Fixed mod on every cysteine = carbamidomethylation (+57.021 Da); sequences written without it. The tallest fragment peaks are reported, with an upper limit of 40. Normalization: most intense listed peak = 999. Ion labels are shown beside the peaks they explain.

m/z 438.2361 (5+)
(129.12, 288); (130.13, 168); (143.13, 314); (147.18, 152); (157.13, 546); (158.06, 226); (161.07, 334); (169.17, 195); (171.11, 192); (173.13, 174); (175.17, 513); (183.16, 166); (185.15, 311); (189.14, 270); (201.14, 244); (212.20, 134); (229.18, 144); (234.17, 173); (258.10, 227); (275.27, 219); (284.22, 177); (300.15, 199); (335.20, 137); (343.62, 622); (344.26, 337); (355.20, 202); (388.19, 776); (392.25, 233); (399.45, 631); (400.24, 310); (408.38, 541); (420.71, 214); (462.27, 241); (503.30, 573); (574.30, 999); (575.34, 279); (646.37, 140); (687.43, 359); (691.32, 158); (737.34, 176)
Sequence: not identified
Measured neutral mass: 2186.144 Da

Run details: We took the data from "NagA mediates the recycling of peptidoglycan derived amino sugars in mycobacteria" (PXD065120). Derived from Mycolicibacterium smegmatis. The sample: material: whole cells; medium: Middlebrook 7H9; time: mid-exponential phase (OD600 0.8); genotype: nagA deletion mutant. Enzymatic digestion was performed using trypsin. The mass spectrometer used for acquisition was Orbitrap Fusion. MS2 resolution: low (0.5 m/z tolerance).